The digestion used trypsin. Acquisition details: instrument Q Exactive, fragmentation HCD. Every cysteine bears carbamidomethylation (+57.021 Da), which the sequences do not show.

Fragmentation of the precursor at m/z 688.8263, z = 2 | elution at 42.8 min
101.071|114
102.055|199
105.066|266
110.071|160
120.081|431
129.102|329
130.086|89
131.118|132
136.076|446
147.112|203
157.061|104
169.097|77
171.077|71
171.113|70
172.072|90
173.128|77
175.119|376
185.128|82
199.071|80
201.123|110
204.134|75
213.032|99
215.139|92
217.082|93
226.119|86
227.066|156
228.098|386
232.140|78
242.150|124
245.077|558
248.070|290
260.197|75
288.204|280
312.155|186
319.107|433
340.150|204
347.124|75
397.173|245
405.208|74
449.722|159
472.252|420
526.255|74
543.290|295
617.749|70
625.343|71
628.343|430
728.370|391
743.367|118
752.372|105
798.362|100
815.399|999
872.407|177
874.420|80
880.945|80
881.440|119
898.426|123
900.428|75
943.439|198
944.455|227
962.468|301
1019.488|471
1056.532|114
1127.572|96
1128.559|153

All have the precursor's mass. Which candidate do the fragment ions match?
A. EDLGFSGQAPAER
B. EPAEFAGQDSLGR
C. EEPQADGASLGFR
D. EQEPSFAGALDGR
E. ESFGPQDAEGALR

Choice A (EDLGFSGQAPAER).

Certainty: very high
Identified fragments: {"815.399": "y8", "245.077": "b2", "1019.488": "y10", "120.081": "immonium F", "472.252": "y4", "728.370": "y7", "175.119": "y1", "962.468": "y9", "543.290": "y5", "397.173": "b4-18", "944.455": "y9-18", "340.150": "b3-18", "102.055": "a1", "227.066": "b2-18", "101.071": "immonium Q", "217.082": "a2", "169.097": "int. AP", "171.113": "int. LG"}